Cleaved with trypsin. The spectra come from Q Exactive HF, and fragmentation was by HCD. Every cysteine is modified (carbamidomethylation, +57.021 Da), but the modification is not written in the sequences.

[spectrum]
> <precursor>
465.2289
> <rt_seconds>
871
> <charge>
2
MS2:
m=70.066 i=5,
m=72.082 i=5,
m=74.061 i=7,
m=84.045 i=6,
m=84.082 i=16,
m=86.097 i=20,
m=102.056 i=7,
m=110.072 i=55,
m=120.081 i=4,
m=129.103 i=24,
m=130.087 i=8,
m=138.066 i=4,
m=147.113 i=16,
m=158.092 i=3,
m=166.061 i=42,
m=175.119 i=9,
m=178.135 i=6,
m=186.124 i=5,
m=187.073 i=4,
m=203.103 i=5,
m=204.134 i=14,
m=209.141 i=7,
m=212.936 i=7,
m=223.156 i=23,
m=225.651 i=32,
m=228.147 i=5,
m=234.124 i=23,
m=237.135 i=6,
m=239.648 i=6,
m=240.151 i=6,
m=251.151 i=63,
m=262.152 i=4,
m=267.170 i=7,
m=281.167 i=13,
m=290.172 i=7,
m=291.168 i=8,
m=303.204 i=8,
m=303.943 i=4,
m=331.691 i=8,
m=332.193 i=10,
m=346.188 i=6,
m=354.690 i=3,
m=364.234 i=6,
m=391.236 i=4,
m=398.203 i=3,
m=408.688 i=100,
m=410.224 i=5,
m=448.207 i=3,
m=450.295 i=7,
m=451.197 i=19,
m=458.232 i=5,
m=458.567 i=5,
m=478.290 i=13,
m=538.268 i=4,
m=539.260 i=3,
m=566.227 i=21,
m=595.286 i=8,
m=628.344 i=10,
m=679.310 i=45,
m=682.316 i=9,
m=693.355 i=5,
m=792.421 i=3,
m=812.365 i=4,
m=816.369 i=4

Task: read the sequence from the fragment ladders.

The neutral mass of the precursor (m/z 465.2289, 2+) is 928.443 Da.

y ions read from the C-terminal end; the starting point is water plus a proton (19.018):
y1 147.113: +128.095 = K
y2 204.134: +57.021 = G
y3 291.168: +87.034 = S
y4 451.197: +160.029 = C(+57.02)
y5 566.227: +115.030 = D
y6 679.310: +113.083 = L/I
y7 816.369: +137.059 = H
Step from the last y ion to MH+: 113.08 = L/I

The b series goes from the N-terminus, and its starting value is a proton (1.007):
b2 251.151: +250.144 = maybe H + L/I; order not shown
b3 364.234: +113.083 = L/I

The peptide assignment is IHLDCSGK, for which the calculated mass is 928.444 Da. Note that the steps do not separate L from I.

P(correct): 99%
Peak annotations: [(84.082, "immonium K-NH3"), (86.097, "immonium L/I"), (110.072, "immonium H"), (129.103, "y1-H2O"), (130.087, "y1-NH3"), (147.113, "y1"), (186.124, "y2-H2O"), (204.134, "y2"), (223.156, "a2"), (251.151, "b2"), (291.168, "y3"), (364.234, "b3"), (408.688, "y7^2"), (451.197, "y4"), (566.227, "y5"), (679.310, "y6"), (816.369, "y7")]